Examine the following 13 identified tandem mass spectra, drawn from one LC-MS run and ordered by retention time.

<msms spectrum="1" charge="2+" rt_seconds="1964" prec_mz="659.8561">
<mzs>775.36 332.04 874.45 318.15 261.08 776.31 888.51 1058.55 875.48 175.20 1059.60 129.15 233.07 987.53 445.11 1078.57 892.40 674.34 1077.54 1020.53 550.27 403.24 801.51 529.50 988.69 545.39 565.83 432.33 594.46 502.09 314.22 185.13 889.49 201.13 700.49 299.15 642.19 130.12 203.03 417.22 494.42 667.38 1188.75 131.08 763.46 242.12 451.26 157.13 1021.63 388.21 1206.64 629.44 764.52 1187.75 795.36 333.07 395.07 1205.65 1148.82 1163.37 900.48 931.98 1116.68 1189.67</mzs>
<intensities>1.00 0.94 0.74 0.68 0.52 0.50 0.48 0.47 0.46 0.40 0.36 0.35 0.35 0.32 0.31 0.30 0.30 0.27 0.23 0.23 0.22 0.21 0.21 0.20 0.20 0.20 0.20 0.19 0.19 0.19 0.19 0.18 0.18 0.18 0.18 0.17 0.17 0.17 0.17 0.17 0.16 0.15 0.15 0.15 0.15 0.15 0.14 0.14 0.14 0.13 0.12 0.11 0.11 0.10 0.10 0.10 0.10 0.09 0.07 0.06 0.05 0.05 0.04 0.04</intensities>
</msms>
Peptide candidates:
1) MEALVTELKER (prob. 99%)
Calculated monoisotopic mass: 1317.6962 Da
Precursor error: +1.1 ppm
Share of listed intensity explained: 52%
Bonds covered: 9 of 10
Measured neutral mass: 1317.698 Da
Residues whose order the peaks leave open: K9-E10
Labelled peaks: y1 (175.20); y3 (432.33); y4 (545.39); y5 (674.34); y6 (775.36); y6++ (388.21); y7 (874.45); y8 (987.53); y8++ (494.42); y9 (1058.55); y10 (1187.75); y10++ (594.46); b2 (261.08); b3 (332.04); b4 (445.11); y1-H2O (157.13); a2 (233.07); a4 (417.22); a10 (1116.68); y6 iso1 (776.31); y7 iso1 (875.48); y8 iso1 (988.69); y9 iso1 (1059.60)

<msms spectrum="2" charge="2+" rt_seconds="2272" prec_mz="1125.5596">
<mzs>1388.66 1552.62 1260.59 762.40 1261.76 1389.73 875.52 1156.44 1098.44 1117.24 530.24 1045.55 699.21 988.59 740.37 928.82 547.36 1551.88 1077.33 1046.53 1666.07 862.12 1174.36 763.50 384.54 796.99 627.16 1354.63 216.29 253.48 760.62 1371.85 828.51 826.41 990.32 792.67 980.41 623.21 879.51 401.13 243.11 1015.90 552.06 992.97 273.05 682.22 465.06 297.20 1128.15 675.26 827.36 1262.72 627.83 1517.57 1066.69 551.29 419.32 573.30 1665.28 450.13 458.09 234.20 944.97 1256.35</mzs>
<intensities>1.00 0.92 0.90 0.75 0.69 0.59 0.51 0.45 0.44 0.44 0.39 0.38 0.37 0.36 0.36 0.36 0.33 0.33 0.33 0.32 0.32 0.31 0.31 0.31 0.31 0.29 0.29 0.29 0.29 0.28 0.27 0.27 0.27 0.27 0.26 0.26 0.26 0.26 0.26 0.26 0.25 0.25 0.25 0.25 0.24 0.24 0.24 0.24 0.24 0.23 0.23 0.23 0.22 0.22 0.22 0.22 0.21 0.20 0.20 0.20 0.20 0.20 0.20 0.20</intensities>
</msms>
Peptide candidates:
1) SQGQGQLYQSQGLLSQQGQSK (prob. 99%)
Calculated monoisotopic mass: 2249.1036 Da
Precursor error: +0.4 ppm
Share of listed intensity explained: 42%
Bonds covered: 15 of 20
Measured neutral mass: 2249.105 Da
Residues whose order the peaks leave open: S1-G3, Q6-L7, G18-Q19, S20-K21
Labelled peaks: y2 (234.20); y4 (419.32); y5 (547.36); y6 (675.26); y7 (762.40); y8 (875.52); y9 (988.59); y10 (1045.55); y12 (1260.59); y13 (1388.66); y14 (1551.88); b3 (273.05); b4 (401.13); b5 (458.09); b7 (699.21); b9 (990.32); b10 (1077.33); b7-NH3 (682.22); b2 or y2-H2O (216.29); y7 iso1 (763.50); y12 iso1 (1261.76); y13 iso1 (1389.73)

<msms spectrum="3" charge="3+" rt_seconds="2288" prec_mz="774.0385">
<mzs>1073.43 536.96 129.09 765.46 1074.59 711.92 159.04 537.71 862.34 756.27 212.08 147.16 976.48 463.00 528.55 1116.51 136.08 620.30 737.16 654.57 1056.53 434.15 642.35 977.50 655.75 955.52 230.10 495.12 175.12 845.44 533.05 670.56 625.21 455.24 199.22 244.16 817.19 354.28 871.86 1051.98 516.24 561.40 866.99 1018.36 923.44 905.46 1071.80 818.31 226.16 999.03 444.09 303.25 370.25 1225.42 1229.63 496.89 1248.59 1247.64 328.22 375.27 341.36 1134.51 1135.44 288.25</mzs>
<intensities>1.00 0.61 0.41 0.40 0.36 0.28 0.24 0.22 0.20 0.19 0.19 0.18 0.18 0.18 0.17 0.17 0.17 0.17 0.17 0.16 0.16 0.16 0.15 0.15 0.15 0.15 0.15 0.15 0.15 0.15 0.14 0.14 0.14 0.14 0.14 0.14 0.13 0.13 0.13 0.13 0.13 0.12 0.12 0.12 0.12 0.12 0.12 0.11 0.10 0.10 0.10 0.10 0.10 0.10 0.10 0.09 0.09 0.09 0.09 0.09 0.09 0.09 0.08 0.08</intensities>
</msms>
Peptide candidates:
1) SAAPNDKFSESLPNQNSVMQR (prob. 99%)
Calculated monoisotopic mass: 2319.0914 Da
Precursor error: +1.0 ppm
Share of listed intensity explained: 35%
Bonds covered: 10 of 20
Measured neutral mass: 2319.094 Da
Residues whose order the peaks leave open: S1-A2, P4-S11, Q15-N16, S17-V18
Labelled peaks: y1 (175.12); y2 (303.25); y3 (434.15); y5 (620.30); y7 (862.34); y8 (976.48); y9 (1073.43); y9++ (536.96); b2 (159.04); b3 (230.10); b11 (1134.51); b12 (1247.64); y4-NH3 (516.24); b3-H2O (212.08); y9 iso1 (1074.59)

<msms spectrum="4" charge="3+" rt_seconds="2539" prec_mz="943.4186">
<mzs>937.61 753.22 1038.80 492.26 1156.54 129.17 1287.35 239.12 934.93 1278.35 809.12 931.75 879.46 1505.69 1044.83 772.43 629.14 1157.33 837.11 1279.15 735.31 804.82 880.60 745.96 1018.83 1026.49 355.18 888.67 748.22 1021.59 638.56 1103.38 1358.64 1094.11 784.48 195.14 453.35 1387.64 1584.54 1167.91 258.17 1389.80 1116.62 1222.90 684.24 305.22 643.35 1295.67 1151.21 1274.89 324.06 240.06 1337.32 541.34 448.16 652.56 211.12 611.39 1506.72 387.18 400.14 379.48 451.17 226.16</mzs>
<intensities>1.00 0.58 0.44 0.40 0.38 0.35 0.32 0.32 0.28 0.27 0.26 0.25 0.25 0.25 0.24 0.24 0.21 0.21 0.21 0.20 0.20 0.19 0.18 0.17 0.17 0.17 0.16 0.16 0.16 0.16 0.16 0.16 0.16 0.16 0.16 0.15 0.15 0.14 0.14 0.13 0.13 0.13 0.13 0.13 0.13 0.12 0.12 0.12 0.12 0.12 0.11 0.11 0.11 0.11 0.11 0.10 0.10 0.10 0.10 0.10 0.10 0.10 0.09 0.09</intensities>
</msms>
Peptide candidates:
1) HTQQEEPTENEPDHSEYAVDLGFR (prob. 90%)
Calculated monoisotopic mass: 2827.2321 Da
Precursor error: +0.6 ppm
Share of listed intensity explained: 37%
Bonds covered: 7 of 23
Measured neutral mass: 2827.234 Da
Residues whose order the peaks leave open: H1-T2, P7-E11, P12-H14, S15-Y17, A18-D20, L21-R24
Labelled peaks: y4 (492.26); y10 (1156.54); y13 (1505.69); y18++ (1038.80); y20++ (1167.91); y22++ (1295.67); b2 (239.12); b14++ (837.11); b17++ (1026.49); y2-NH3 (305.22); y19-H2O++ (1094.11); b6-H2O (735.31); a2 (211.12); b6 or y13++ (753.22); p-H2O+++ (937.61); y13 iso1 (1506.72)

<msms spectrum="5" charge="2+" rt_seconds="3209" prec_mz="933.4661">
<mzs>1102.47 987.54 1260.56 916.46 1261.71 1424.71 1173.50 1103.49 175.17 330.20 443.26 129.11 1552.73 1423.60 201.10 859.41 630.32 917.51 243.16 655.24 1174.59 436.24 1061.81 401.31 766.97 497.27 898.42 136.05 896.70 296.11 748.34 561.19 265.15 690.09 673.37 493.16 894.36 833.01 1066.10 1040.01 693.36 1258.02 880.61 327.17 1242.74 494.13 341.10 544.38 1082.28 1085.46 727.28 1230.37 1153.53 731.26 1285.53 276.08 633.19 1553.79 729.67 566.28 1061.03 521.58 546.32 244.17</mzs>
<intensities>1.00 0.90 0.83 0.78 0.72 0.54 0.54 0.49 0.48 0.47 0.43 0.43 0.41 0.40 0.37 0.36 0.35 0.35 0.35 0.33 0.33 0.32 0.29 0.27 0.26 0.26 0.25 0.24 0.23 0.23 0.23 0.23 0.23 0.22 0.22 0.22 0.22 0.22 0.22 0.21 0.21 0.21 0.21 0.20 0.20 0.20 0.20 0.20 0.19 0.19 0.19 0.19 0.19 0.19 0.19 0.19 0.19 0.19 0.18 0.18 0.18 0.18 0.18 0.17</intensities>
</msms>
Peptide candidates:
1) ISIEYSADAGGATGEAVVR (prob. 99%)
Calculated monoisotopic mass: 1864.9167 Da
Precursor error: +0.5 ppm
Share of listed intensity explained: 51%
Bonds covered: 12 of 18
Measured neutral mass: 1864.918 Da
Residues whose order the peaks leave open: I1-S2, G11-A12, G14-V18
Labelled peaks: y1 (175.17); y6 (630.32); y7 (731.26); y9 (859.41); y10 (916.46); y11 (987.54); y12 (1102.47); y13 (1173.50); y14 (1260.56); y15 (1423.60); y16 (1552.73); b2 (201.10); b4 (443.26); b6 (693.36); y10-H2O (898.42); y12-NH3 (1085.46); b3-H2O (296.11); imm(Y) (136.05); y10 iso1 (917.51); y12 iso1 (1103.49); y13 iso1 (1174.59); y14 iso1 (1261.71); y16 iso1 (1553.79)

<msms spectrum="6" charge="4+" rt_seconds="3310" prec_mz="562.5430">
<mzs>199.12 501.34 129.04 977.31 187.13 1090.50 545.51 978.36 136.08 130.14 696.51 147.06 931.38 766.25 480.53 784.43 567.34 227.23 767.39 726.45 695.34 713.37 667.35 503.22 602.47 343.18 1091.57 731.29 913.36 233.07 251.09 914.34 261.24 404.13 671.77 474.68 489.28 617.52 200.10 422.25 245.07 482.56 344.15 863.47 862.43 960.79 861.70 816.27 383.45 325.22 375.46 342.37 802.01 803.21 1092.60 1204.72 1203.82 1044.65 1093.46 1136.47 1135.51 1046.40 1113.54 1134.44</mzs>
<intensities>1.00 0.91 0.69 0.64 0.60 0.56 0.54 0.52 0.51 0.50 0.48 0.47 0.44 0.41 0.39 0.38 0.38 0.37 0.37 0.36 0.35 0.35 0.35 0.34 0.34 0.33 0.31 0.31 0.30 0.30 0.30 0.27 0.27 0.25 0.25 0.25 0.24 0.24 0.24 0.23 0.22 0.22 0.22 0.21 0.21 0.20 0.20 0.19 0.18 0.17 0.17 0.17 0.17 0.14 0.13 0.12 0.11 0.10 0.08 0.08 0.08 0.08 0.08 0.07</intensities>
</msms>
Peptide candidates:
1) EGRPSGEAFIILDTEEDLKK (prob. 99%)
Calculated monoisotopic mass: 2246.1430 Da
Precursor error: -0.1 ppm
Share of listed intensity explained: 34%
Bonds covered: 11 of 19
Measured neutral mass: 2246.143 Da
Residues whose order the peaks leave open: E1-G2, P4-E7, T14-E16, D17-K19
Labelled peaks: y1 (147.06); y4 (503.22); y7 (862.43); y8 (977.31); y8++ (489.28); y9 (1090.50); y10 (1203.82); y10++ (602.47); b2 (187.13); b3 (343.18); b7 (713.37); b8 (784.43); b9 (931.38); b10 (1044.65); y1-H2O (129.04); b3-H2O (325.22); b4-H2O (422.25); b9-H2O (913.36); y9 iso1 (1091.57)

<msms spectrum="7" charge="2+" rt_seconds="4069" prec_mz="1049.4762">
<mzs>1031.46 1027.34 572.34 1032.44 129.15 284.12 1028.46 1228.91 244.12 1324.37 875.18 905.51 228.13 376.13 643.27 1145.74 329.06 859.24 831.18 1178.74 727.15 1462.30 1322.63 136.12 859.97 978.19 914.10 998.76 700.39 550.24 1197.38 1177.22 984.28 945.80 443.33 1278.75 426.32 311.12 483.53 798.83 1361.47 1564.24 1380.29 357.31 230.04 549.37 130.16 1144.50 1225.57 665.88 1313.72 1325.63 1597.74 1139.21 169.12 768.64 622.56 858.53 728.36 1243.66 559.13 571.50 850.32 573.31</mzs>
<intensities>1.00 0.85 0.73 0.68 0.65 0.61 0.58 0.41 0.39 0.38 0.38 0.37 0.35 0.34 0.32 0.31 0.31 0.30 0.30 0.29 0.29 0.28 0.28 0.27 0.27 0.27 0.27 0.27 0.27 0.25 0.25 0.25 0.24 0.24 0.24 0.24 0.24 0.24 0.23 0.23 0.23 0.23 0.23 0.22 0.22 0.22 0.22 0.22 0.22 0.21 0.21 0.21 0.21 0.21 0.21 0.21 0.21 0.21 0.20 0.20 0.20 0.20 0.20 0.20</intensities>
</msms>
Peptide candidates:
1) APDMSSSEDFPSFGAPVTQK (prob. 90%)
Calculated monoisotopic mass: 2096.9361 Da
Precursor error: +0.8 ppm
Share of listed intensity explained: 28%
Bonds covered: 9 of 19
Measured neutral mass: 2096.938 Da
Residues whose order the peaks leave open: A1-P2, M4-S5, S6-D9, P11-F13, P16-V17, T18-K20
Labelled peaks: y3 (376.13); y5 (572.34); y6 (643.27); y7 (700.39); y10 (1031.46); y11 (1178.74); y15++ (798.83); b2 (169.12); b3 (284.12); y1-H2O (129.15); y5 iso1 (573.31); y10 iso1 (1032.44)

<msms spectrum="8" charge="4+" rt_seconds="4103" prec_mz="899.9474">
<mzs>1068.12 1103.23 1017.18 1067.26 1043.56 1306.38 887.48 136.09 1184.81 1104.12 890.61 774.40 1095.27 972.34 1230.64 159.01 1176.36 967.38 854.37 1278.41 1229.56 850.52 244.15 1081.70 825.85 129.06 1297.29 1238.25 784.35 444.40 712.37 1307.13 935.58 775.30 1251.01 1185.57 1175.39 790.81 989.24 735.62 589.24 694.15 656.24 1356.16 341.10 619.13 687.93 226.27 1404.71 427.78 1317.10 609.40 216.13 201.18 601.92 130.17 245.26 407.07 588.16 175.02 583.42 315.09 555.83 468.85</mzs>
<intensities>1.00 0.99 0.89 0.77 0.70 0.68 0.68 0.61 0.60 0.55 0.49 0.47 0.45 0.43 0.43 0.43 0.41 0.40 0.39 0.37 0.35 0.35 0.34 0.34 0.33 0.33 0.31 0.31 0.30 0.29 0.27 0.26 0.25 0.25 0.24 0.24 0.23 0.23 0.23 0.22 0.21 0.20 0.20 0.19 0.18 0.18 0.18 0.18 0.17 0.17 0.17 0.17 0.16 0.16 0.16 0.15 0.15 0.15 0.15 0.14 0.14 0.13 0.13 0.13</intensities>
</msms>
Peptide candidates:
1) KVTSTEQIVGWYATGNDITEHSVLIHEYYSR (prob. 90%)
Calculated monoisotopic mass: 3595.7583 Da
Precursor error: +0.6 ppm
Share of listed intensity explained: 43%
Bonds covered: 12 of 30
Measured neutral mass: 3595.760 Da
Residues whose order the peaks leave open: K1-Q7, G15-L24, H26-E27, Y28-S30
Labelled peaks: y1 (175.02); y4 (588.16); y6 (854.37); y6++ (427.78); y7 (967.38); y17++ (1017.18); y18++ (1067.26); y18+++ (712.37); y19++ (1103.23); y20++ (1184.81); y22++ (1306.38); b7 (774.40); b8 (887.48); b8++ (444.40); b10 (1043.56); b11 (1229.56); imm(Y) (136.09); imm(W) (159.01); b7 iso1 (775.30)

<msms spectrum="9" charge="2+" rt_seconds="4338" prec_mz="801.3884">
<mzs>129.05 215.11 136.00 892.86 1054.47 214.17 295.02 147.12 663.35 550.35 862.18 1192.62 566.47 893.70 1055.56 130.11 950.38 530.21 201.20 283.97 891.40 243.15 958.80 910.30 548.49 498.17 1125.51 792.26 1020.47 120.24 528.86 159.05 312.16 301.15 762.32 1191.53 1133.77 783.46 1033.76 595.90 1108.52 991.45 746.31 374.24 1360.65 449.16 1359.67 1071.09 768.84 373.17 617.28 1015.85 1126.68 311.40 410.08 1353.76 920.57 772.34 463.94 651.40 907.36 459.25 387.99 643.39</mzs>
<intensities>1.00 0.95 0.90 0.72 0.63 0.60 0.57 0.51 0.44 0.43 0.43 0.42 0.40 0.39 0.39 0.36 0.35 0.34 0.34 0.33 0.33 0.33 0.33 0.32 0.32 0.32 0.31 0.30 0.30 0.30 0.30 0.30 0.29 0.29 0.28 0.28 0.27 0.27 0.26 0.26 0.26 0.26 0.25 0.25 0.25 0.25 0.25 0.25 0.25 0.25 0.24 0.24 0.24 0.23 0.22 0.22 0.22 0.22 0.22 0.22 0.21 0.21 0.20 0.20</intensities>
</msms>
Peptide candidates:
1) EISFAYEVLSNSDK (prob. 99%)
Calculated monoisotopic mass: 1600.7621 Da
Precursor error: +0.1 ppm
Share of listed intensity explained: 42%
Bonds covered: 8 of 13
Measured neutral mass: 1600.762 Da
Residues whose order the peaks leave open: E1-I2, S3-F4, S10-D13
Labelled peaks: y1 (147.12); y5 (550.35); y6 (663.35); y7 (762.32); y8 (891.40); y9 (1054.47); y10 (1125.51); y12 (1359.67); b2 (243.15); y1-H2O (129.05); y10-NH3 (1108.52); b3-H2O (312.16); b4-H2O (459.25); b5-H2O (530.21); a2 (215.11); a4 (449.16); p-H2O++ (792.26); imm(F) (120.24); imm(Y) (136.00); y9 iso1 (1055.56); y10 iso1 (1126.68); y12 iso1 (1360.65)

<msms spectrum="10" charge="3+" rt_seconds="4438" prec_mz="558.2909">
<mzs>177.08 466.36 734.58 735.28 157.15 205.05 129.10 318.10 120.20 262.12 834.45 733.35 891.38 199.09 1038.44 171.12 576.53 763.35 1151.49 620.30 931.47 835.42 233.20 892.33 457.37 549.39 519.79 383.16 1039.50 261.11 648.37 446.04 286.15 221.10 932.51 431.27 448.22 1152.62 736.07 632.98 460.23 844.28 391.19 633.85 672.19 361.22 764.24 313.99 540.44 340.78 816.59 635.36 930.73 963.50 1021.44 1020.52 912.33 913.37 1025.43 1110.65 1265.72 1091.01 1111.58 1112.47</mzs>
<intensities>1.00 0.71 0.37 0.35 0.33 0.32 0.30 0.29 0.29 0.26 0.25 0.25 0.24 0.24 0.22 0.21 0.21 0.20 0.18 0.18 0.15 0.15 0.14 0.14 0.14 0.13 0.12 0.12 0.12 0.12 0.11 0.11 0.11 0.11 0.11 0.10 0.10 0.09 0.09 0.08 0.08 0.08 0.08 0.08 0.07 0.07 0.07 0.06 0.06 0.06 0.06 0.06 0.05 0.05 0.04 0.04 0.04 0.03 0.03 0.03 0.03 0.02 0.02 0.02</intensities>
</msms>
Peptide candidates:
1) GFGFILFKDAESVDK (prob. 99%)
Calculated monoisotopic mass: 1671.8508 Da
Precursor error: +0.0 ppm
Share of listed intensity explained: 49%
Bonds covered: 9 of 14
Measured neutral mass: 1671.851 Da
Residues whose order the peaks leave open: G1-F2, G3-F4, A10-E11, V13-K15
Labelled peaks: y3 (361.22); y4 (448.22); y6 (648.37); y7 (763.35); y8 (891.38); y9 (1038.44); y9++ (519.79); y10 (1151.49); y10++ (576.53); y11++ (632.98); y13++ (734.58); b2 (205.05); b6 (635.36); b6++ (318.10); b9 (1025.43); y1-H2O (129.10); y4-NH3 (431.27); y9-H2O (1020.52); y9-NH3 (1021.44); b4-H2O (391.19); a2 (177.08); y2 or b3 (262.12); y7 iso1 (764.24); y8 iso1 (892.33); y9 iso1 (1039.50); y10 iso1 (1152.62)

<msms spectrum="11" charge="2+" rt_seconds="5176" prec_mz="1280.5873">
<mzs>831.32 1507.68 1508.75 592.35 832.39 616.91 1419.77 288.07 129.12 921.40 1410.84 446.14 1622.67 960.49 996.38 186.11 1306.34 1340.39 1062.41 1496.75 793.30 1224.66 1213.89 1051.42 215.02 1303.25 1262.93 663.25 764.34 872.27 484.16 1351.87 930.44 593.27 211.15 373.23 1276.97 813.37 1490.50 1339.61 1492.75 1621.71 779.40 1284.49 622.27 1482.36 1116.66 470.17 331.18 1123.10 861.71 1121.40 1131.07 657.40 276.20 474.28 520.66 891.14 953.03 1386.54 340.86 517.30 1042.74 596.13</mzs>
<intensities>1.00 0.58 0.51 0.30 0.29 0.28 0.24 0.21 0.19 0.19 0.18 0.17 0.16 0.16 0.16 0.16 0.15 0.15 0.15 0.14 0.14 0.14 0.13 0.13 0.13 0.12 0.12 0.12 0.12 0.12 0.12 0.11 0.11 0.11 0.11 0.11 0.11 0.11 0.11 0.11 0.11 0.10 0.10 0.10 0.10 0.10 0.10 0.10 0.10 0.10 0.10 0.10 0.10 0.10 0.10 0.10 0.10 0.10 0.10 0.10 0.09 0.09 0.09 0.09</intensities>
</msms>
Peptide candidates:
1) FSAQGMGIFNPADYTEPAATDATGK (prob. 90%)
Calculated monoisotopic mass: 2559.1588 Da
Precursor error: +0.5 ppm
Share of listed intensity explained: 44%
Bonds covered: 9 of 24
Measured neutral mass: 2559.160 Da
Residues whose order the peaks leave open: F1-M6, G7-F9, P11-A12, Y14-T15, P17-A18, T20-K25
Labelled peaks: y6 (592.35); y7 (663.25); y9 (831.32); y10 (960.49); y12 (1224.66); y13 (1339.61); y15 (1507.68); y16 (1621.71); b6 (622.27); y1-H2O (129.12); y2-H2O (186.11); b3-H2O (288.07); b9-H2O (921.40); a8 (764.34); b5-NH3 or y5-NH3 (474.28); y6 iso1 (593.27); y9 iso1 (832.39); y15 iso1 (1508.75)

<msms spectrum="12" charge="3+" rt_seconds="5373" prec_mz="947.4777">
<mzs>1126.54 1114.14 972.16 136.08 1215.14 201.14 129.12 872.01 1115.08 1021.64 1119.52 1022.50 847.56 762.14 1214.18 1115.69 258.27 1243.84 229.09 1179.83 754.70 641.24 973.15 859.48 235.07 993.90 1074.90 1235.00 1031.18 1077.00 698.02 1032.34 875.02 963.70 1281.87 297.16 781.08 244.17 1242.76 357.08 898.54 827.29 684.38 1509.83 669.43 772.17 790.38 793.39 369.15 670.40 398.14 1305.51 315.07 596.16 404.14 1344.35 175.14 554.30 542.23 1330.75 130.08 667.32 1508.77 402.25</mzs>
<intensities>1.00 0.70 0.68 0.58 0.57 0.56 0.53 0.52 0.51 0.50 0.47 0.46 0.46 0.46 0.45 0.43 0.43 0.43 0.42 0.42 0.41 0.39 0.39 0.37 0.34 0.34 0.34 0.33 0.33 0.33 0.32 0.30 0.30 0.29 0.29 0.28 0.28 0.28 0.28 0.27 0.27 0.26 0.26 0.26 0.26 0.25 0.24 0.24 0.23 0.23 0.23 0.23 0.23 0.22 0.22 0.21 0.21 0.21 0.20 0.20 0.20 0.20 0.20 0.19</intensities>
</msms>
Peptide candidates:
1) VEQGAEGQVSLAYNFKDEIFNNVLR (prob. 99%)
Calculated monoisotopic mass: 2839.4141 Da
Precursor error: -1.0 ppm
Share of listed intensity explained: 38%
Bonds covered: 12 of 24
Measured neutral mass: 2839.411 Da
Residues whose order the peaks leave open: V1-E2, A5-E6, G7-Q8, S10-L11, A12-Y13, F15-K16, D17-I19, F20-L24
Labelled peaks: y1 (175.14); y6 (762.14); y9 (1119.52); y11++ (698.02); y12 (1508.77); y12++ (754.70); y14++ (872.01); y16++ (972.16); y17++ (1021.64); y19++ (1114.14); y21++ (1214.18); y22++ (1242.76); b2 (229.09); b3 (357.08); b9 (898.54); b13++ (667.32); y3-H2O (369.15); y13-H2O++ (827.29); b6-H2O (596.16); b19-H2O++ (1031.18); a2 (201.14); imm(Y) (136.08)

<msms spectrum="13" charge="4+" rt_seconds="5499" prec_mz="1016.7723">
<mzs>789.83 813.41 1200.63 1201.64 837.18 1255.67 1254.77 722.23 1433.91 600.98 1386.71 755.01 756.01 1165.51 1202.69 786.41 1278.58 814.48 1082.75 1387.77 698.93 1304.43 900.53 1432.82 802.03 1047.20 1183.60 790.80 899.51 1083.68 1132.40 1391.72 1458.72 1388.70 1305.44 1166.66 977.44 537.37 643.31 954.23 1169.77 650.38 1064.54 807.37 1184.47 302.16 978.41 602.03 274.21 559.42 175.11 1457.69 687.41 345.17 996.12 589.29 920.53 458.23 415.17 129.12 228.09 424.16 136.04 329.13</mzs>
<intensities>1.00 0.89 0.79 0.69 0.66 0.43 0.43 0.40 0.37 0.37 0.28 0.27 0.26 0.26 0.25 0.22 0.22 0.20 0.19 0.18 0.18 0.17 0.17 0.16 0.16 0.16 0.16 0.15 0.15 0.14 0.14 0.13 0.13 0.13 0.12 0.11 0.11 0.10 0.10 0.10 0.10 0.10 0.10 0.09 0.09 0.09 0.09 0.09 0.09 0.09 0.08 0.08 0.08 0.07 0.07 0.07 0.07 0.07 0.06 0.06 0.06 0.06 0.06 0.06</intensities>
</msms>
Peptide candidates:
1) ATGGHIITVEDHYREGGIGEAVCAAVAGEPGFIVQTLAVR (prob. 99%)
Calculated monoisotopic mass: 4063.0585 Da
Precursor error: +0.4 ppm
Share of listed intensity explained: 62%
Bonds covered: 21 of 39
Measured neutral mass: 4063.060 Da
Residues whose order the peaks leave open: A1-H5, T8-I18, G19-E20, G28-E29, P30-F32
Labelled peaks: y1 (175.11); y2 (274.21); y3 (345.17); y4 (458.23); y5 (559.42); y6 (687.41); y7 (786.41); y8 (899.51); y11 (1200.63); y11++ (600.98); y13 (1386.71); y14 (1457.69); b5 (424.16); b6 (537.37); b7 (650.38); b18++ (954.23); b20++ (1047.20); b21++ (1082.75); b21+++ (722.23); b22++ (1132.40); b23+++ (789.83); b24+++ (813.41); b25++ (1254.77); b25+++ (837.18); b26++ (1304.43); b29++ (1432.82); y20-H2O++ (977.44); b23++ or y11-NH3 (1183.60); imm(Y) (136.04); y11 iso1 (1201.64); y13 iso1 (1387.77)

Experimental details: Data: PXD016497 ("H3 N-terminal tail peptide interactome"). The specimen is from Xenopus laevis. The peptides come from proteins digested with trypsin. Tandem mass spectra were obtained on Orbitrap Fusion by means of HCD fragmentation. The fragment scans are low resolution (about ±0.5 m/z).